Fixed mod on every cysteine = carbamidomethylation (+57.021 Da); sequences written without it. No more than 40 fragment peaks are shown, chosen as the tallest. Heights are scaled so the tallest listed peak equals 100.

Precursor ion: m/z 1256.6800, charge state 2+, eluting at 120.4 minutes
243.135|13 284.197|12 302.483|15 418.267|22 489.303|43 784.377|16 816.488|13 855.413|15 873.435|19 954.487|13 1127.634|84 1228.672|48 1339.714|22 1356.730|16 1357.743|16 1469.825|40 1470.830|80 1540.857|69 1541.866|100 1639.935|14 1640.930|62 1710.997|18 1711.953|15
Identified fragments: y4 = 418.267 | y5 +A = 489.303 | y8 +DLV = 816.488 | y11 +PVD = 1127.634 | y12 +T = 1228.672 | y13 +Q = 1356.730 | y14 +L = 1469.825 | y15 +A = 1540.857 | y16 +V = 1639.935 | y17 +A = 1710.997 | b3 +GLL = 284.197 | b10 = 873.435 | y13-NH3 = 1339.714 | b9-H2O = 784.377 | b10-H2O = 855.413 | b11-H2O = 954.487 | LE internal = 243.135 | y13 isotope = 1357.743 | y15 isotope = 1541.866
Best match: GLLESSGGTAVALQTPVDDLVASLAK [90%]
Modifications: none | Theoretical neutral mass: 2511.3432 Da | Mass error: +0.9 ppm | Bond coverage: 11 of 25 | Residues whose order the peaks leave open: G1-L3, E4-T9, P16-D18, D19-V21, S23-K26

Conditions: Origin (species): Microbacterium sp. Experimental condition: strain: HG3. The digestion used trypsin. The mass spectrometer was Q Exactive HF.